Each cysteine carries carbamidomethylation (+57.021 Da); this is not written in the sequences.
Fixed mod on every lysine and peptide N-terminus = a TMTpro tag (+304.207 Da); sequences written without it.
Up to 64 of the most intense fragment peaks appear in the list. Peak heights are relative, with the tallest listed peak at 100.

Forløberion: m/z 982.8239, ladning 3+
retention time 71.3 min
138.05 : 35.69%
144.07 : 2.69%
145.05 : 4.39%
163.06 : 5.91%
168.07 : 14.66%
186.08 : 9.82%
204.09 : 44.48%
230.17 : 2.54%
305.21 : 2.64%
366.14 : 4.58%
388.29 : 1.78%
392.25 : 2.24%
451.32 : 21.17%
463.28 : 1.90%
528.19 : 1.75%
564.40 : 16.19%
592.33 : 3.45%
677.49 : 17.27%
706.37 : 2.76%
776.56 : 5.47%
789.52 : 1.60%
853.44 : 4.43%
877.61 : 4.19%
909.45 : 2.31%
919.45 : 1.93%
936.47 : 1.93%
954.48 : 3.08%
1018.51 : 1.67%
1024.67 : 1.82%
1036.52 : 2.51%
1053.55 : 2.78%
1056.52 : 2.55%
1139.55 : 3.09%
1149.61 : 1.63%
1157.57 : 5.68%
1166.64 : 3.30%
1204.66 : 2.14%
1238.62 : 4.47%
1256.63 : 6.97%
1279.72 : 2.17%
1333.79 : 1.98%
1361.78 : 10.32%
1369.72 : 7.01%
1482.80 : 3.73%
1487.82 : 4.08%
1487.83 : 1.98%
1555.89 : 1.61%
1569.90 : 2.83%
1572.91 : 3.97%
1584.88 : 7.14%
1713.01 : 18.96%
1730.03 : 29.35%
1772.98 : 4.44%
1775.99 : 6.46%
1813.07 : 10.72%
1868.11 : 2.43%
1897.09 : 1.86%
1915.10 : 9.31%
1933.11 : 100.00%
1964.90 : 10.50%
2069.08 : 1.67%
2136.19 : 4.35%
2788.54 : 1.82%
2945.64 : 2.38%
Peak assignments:
mz,ion
138.05,HexNAc fragment oxonium
144.07,HexNAc fragment oxonium
168.07,HexNAc-2H2O oxonium
186.08,HexNAc-H2O oxonium
204.09,HexNAc oxonium
305.21,whole tag
366.14,HexHexNAc oxonium
392.25,b1
451.32,y1
463.28,b2
528.19,Hex2HexNAc oxonium
564.40,y2
592.33,b3
677.49,y3
706.37,b4
776.56,y4
853.44,b5
877.61,y5
936.47,b6-H2O
954.48,b6
1024.67,y6
1036.52,b7-NH3
1053.55,b7
1149.61,b8-NH3
1166.64,b8
1279.72,b9
1730.03,Y0
1933.11,Y1
2136.19,Y2
Proposed sequence: SAEN[Glycan:HexNAc2Hex5]FTVLIK
Estimated probability: 90%
Molecular formula: C113[13C]14H210N16[15N]4O57
Calculated monoisotopic mass: 2945.4500 Da
Mass error: -0.0 ppm
Intensity explained: 68%
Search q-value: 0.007
Protein match: P2X purinoceptor 7 (P2rx7, Q64663)
Residues: 184-193
Neutral mass: 2945.450 Da

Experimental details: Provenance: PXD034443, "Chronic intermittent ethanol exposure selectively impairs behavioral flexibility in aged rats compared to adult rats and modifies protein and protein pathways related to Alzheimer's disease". Biological source: Rattus norvegicus. Protease used: trypsin. Acquisition instrument: Q Exactive HF.